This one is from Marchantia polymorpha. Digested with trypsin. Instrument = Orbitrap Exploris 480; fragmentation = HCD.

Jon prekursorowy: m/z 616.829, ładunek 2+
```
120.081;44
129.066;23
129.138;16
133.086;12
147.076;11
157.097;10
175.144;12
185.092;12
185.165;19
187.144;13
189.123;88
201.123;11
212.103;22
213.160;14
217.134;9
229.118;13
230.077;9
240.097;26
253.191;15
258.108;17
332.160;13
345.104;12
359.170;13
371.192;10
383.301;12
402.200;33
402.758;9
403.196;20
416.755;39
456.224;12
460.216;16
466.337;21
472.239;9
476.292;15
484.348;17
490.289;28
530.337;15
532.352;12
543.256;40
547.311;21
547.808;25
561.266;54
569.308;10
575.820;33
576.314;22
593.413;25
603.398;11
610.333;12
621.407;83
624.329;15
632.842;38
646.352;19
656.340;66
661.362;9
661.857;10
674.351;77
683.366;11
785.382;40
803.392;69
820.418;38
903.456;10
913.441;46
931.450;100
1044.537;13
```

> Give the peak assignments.
189.123: y2 +VA
185.092: b2 +SP
332.160: b3 +F
403.196: b4 +A
460.216: b5 +G
561.266: b6 +T
674.351: b7 +I
803.392: b8 +E
931.450: b9 +Q
1044.537: b10 +I
543.256: b6-18
656.340: b7-18
785.382: b8-18
913.441: b9-18
157.097: a2
646.352: a7
903.456: a9
129.066: internal AG
185.165: internal IV-28
213.160: internal IV
240.097: internal EQ-18
258.108: internal EQ
371.192: internal IEQ
472.239: internal TIEQ
120.081: imm. F

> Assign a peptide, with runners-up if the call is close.
SPFAGTIEQIVA
Confidence in the match: 99%
Also possible: -

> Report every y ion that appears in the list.
y2.

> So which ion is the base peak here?
The ion b9 gives the peak at m/z 931.450; it corresponds to the first 9 residues (SPFAGTIEQ), charge 1+.

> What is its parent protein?
dihydrolipoyllysine-residue succinyltransferase (AXG93_3426s1290, A0A176VF59), residues 145 to 156; number of other genes with the same peptide: 1.

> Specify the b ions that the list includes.
b2, b3, b4, b5, b6, b7, b8, b9 and b10.